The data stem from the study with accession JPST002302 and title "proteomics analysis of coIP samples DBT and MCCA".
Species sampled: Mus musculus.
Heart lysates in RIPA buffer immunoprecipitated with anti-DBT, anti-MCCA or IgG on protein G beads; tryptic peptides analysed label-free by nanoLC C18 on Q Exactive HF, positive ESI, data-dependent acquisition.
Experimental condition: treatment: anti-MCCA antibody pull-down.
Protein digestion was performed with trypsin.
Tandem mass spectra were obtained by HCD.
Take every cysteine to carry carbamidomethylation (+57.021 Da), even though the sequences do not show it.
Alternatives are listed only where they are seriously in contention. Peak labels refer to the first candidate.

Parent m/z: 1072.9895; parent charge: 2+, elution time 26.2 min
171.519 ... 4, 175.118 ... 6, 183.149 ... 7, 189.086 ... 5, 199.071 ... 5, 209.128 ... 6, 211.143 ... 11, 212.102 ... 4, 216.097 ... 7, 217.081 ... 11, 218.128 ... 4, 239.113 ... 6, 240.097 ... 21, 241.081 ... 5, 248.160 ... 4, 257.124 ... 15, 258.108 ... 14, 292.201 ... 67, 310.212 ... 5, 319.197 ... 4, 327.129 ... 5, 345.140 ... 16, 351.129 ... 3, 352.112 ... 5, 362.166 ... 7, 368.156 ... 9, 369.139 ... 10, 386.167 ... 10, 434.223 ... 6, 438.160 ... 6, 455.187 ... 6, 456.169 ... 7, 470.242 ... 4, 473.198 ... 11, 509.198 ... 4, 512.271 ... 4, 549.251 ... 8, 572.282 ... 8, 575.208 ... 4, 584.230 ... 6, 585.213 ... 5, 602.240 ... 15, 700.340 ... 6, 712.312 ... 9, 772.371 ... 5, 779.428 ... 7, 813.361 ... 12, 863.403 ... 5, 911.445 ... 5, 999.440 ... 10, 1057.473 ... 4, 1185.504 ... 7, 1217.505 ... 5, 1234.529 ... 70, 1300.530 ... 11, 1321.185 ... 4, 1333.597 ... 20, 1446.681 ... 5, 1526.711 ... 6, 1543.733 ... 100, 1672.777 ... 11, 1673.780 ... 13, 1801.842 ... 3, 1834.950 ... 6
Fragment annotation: 175.118 = y1 | 572.282 = y4 | 700.340 = y5 | 863.403 = y6 | 1234.529 = y9 | 1333.597 = y10 | 1446.681 = y11 | 1543.733 = y12 | 772.371 = y12++ | 1672.777 = y13 | 217.081 = b2 | 345.140 = b3 | 473.198 = b4 | 602.240 = b5 | 911.445 = b8 | 1057.473 = y8-NH3 | 1217.505 = y9-NH3 | 1526.711 = y12-NH3 | 199.071 = b2-H2O | 327.129 = b3-H2O | 455.187 = b4-H2O | 456.169 = b4-NH3 | 584.230 = b5-H2O | 585.213 = b5-NH3 | 189.086 = a2 | 183.149 = internal-PL-CO | 211.143 = internal-PL | 212.102 = internal-PN | 216.097 = internal-QS | 257.124 = internal-QQ | 258.108 = internal-Q[Deamidated]Q | 310.212 = internal-PLV | 386.167 = internal-Q[Deamidated]QQ | 470.242 = internal-PLVC | 1673.780 = y13 13C
Putative peptide: SQ[Deamidated]QQEPLVCPNYQSYFR (low); or SQQ[Deamidated]QEPLVCPNYQSYFR (very low)
Neutral mass: 2143.964 Da